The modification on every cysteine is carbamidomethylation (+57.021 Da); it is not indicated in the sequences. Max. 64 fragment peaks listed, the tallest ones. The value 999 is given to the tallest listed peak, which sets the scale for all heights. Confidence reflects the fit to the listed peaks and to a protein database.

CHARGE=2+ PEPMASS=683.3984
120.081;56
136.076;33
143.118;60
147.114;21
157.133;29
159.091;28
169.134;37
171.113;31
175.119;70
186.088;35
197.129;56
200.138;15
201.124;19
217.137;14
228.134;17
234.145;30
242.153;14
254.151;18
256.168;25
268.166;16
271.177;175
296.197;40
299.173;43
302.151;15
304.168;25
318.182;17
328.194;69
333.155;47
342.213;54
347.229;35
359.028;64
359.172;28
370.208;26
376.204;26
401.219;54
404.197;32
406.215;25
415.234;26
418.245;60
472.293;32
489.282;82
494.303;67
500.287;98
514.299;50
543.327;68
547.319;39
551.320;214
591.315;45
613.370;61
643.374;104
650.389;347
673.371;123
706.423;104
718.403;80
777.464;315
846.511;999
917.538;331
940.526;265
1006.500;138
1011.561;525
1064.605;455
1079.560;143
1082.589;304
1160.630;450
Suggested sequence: VALAAYAASFLIR
Conf.: 99%
Mods: none
Elemental formula: C65H104N16O16
Bonds covered: 7 of 12
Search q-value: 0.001
Order taken from the database: V1-A2, A8-I12
Ions assigned: y9 (1011.561) | y7 (777.464) | y10 (1082.589) | y8 (940.526) | y2-NH3 (271.177) | y6 (706.423) | y1 (175.119) | a2 (143.118) | Imm-F (120.081) | Imm-Y (136.076) | b2 (171.113) | internal ALA (256.168)
Another precursor seems to contribute: AGGIFAPVVGFLSK, 2+, precursor 681.89. Ions: y1 (147.114) | b3 (186.088) | y2 (234.145) | b4 (299.173) | y3 (347.229) | y5 (551.320) | y6 (650.389) | y8 (846.511)

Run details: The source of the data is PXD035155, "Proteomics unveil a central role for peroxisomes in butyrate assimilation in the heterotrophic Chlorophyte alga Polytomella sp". This sample is of Polytomella sp. SAG 198.80 origin. Conditions of this sample: strain: SAG 198.80; material: cells; medium: HBP medium with butyrate (1 gC/L); time: exponential growth phase. Digestion: trypsin. The instrument used was Q Exactive HF.